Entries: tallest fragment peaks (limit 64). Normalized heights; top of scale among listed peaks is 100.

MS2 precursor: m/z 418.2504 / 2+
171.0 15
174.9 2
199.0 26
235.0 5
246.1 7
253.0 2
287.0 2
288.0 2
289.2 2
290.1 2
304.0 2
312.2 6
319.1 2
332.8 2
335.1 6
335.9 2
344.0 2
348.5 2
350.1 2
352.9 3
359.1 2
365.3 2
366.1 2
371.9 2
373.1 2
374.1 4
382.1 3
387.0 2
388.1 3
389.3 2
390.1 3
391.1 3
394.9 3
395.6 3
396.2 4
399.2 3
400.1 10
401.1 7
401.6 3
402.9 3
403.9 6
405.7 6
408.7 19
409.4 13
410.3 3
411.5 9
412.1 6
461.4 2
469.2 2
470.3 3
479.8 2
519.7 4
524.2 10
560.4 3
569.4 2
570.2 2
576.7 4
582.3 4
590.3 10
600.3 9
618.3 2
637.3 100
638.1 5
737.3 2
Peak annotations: 246.1 y2; 524.2 y4; 637.3 y5; 199.0 b2; 312.2 b3; 590.3 b5; 171.0 a2
Best hit: VVLYDVK
How sure: tentative, 60%
Other contenders: something unlisted (tentative, 40%)

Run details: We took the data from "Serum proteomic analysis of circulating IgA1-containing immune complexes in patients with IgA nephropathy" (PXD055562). Organism of origin: Homo sapiens. Sample conditions: material: blood serum; extract: monomeric IgA1 fraction. The proteins were cleaved with trypsin. Recorded on LTQ Orbitrap Velos. Fragments were measured at unit resolution, so match them within 0.5 m/z.